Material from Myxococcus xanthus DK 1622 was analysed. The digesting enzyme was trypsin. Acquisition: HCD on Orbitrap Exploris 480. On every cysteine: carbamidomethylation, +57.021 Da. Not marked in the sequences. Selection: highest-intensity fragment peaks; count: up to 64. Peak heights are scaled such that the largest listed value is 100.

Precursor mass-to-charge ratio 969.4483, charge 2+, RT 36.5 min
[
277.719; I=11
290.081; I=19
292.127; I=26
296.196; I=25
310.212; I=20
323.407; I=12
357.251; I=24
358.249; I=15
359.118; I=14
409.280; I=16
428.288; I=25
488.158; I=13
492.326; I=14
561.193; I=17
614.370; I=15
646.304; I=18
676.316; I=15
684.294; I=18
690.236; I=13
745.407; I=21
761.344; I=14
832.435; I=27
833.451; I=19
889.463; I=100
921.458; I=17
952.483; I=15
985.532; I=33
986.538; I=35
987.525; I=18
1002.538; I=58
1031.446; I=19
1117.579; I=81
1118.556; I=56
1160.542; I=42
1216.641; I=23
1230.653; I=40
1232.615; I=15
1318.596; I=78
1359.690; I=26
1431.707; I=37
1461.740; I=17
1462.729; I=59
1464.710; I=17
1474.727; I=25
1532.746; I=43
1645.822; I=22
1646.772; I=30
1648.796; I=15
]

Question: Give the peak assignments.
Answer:
292.127 b3
357.251 y3
359.118 internal AGDD
428.288 y4
561.193 b6-H2O
614.370 y5
690.236 b7-H2O
745.407 y6
832.435 y7
889.463 y8
985.532 y9-NH3
986.538 y9-NH3 isotope
1002.538 y9
1031.446 b10-H2O
1117.579 y10
1230.653 y11
1359.690 y12
1474.727 y13
1646.772 y15

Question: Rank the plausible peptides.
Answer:
1. GYAGDDELDLGSMWALPK, 0.99

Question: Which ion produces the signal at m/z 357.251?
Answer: The signal at m/z 357.251 is annotated y3: the last 3 residues (LPK), charge 1+.